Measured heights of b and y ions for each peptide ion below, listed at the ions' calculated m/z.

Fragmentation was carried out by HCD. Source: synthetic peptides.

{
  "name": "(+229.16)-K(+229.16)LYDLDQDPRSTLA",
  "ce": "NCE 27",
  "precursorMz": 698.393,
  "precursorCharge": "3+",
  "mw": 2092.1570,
  "mz": [350.760, 432.291, 489.805, 546.347, 603.860, 644.373, 667.890, 725.403, 887.458, 1115.569],
  "intensity": [10, 20, 110, 20, 100, 619, 20, 999, 10, 10],
  "ion": ["b2++", "b3++", "b4++", "b5++", "b6++", "y6+", "b7++", "b8++", "y8+", "y10+"]
}

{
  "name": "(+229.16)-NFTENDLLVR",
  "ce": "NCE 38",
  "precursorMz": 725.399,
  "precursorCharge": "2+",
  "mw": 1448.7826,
  "mz": [175.119, 274.187, 344.213, 387.271, 491.282, 500.355, 592.329, 615.382, 721.372, 729.425, 835.415, 858.468, 950.442, 959.516, 1063.526, 1106.584, 1176.610],
  "intensity": [899, 100, 410, 70, 220, 979, 210, 80, 240, 170, 90, 90, 999, 150, 300, 160, 110],
  "ion": ["y1+", "y2+", "b1+", "y3+", "b2+", "y4+", "b3+", "y5+", "b4+", "y6+", "b5+", "y7+", "b6+", "y8+", "b7+", "y9+", "b8+"]
}

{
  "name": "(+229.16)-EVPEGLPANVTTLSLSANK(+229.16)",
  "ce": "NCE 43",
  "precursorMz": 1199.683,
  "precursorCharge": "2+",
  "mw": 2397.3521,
  "mz": [359.213, 376.276, 458.281, 490.319, 555.334, 561.356, 648.388, 684.377, 741.398, 761.472, 848.504, 854.482, 961.588, 1062.636, 1136.615, 1163.683, 1544.885],
  "intensity": [999, 150, 460, 110, 30, 80, 100, 90, 170, 40, 70, 110, 30, 20, 10, 20, 10],
  "ion": ["b1+", "y1+", "b2+", "y2+", "b3+", "y3+", "y4+", "b4+", "b5+", "y5+", "y6+", "b6+", "y7+", "y8+", "b9+", "y9+", "y13+"]
}

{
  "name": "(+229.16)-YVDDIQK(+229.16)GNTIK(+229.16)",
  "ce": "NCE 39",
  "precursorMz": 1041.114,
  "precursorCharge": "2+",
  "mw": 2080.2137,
  "mz": [376.276, 393.234, 489.360, 492.302, 559.869, 590.407, 607.329, 623.898, 680.440, 704.450, 722.356, 737.953, 746.414, 761.472, 796.938, 835.440, 845.001, 963.498, 1118.730, 1246.788, 1320.756, 1359.872, 1474.899],
  "intensity": [689, 549, 150, 200, 60, 140, 500, 80, 320, 90, 999, 190, 120, 300, 80, 160, 40, 190, 100, 60, 80, 80, 40],
  "ion": ["y1+", "b1+", "y2+", "b2+", "y6++", "y3+", "b3+", "y7++", "y8++", "y4+", "b4+", "y9++", "b9++", "y5+", "b10++", "b5+", "y11++", "b6+", "y6+", "y7+", "b7+", "y8+", "y9+"]
}

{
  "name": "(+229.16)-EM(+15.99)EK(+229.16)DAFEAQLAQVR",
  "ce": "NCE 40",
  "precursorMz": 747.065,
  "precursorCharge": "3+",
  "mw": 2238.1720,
  "mz": [175.119, 274.187, 359.213, 402.246, 473.283, 496.778, 506.248, 554.291, 586.367, 589.810, 635.291, 663.344, 714.426, 727.866, 763.384, 785.463, 802.952, 827.413, 867.473, 883.955, 914.505, 919.474, 1061.574, 1107.576, 1132.611, 1247.638],
  "intensity": [999, 164, 547, 150, 370, 14, 27, 219, 233, 137, 27, 110, 219, 219, 178, 739, 233, 219, 205, 27, 342, 27, 315, 27, 999, 246],
  "ion": ["y1+", "y2+", "b1+", "y3+", "y4+", "b4++", "b2+", "b5++", "y5+", "b6++", "b3+", "b7++", "y6+", "b8++", "b9++", "y7+", "y12++", "b10++", "y13++", "b11++", "y8+", "b12++", "y9+", "b5+", "y10+", "y11+"]
}

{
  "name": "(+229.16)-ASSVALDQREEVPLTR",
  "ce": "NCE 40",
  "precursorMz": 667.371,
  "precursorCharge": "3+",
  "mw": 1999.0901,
  "mz": [175.119, 243.655, 276.167, 301.207, 388.239, 389.251, 475.271, 486.303, 500.283, 564.312, 574.340, 579.327, 585.372, 621.826, 643.849, 645.377, 678.367, 708.370, 713.886, 714.414, 757.904, 763.420, 806.431, 806.936, 843.457, 850.452, 862.973, 873.488, 913.497, 1001.547, 1127.617],
  "intensity": [599, 20, 60, 160, 130, 30, 290, 400, 30, 999, 380, 40, 210, 20, 50, 460, 20, 350, 20, 110, 160, 30, 60, 50, 210, 40, 40, 529, 60, 20, 20],
  "ion": ["y1+", "y4++", "y2+", "b1+", "b2+", "y3+", "b3+", "y4+", "y8++", "y9++", "b4+", "b9++", "y5+", "y10++", "b10++", "b5+", "y11++", "b11++", "y12++", "y6+", "b12++", "y13++", "b13++", "y14++", "y7+", "y15++", "b14++", "b7+", "b15++", "b8+", "y9+"]
}

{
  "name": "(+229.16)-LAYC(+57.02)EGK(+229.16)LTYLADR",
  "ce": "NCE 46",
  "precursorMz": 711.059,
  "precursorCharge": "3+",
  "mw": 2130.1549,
  "mz": [175.119, 181.095, 290.146, 343.254, 361.183, 414.291, 474.267, 577.355, 633.374, 637.330, 640.857, 697.399, 697.896, 737.385, 738.378, 747.923, 829.455, 851.462, 866.428, 923.449],
  "intensity": [999, 50, 50, 529, 80, 529, 70, 240, 30, 100, 170, 50, 20, 80, 120, 30, 10, 70, 90, 80],
  "ion": ["y1+", "y3++", "y2+", "b1+", "y3+", "b2+", "y4+", "b3+", "y9++", "y5+", "b7++", "b8++", "y10++", "b4+", "y6+", "b9++", "b10++", "y7+", "b5+", "b6+"]
}

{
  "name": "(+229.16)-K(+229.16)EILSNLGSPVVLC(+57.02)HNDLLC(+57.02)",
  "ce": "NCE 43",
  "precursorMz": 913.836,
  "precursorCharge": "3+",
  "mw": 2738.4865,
  "mz": [179.048, 292.133, 294.218, 358.739, 415.281, 471.823, 515.339, 572.361, 587.428, 628.903, 657.413, 700.929, 716.471, 749.456, 771.345, 798.990, 829.555, 848.524, 942.639, 1029.671, 1143.714, 1256.798, 1313.819, 1400.851],
  "intensity": [240, 70, 50, 719, 440, 340, 410, 999, 140, 330, 579, 789, 200, 40, 40, 220, 150, 50, 110, 60, 140, 40, 60, 70],
  "ion": ["y1+", "y2+", "b1++", "b2++", "b3++", "b4++", "b5++", "b6++", "b1+", "b7++", "b8++", "b9++", "b2+", "b10++", "y6+", "b11++", "b3+", "b12++", "b4+", "b5+", "b6+", "b7+", "b8+", "b9+"]
}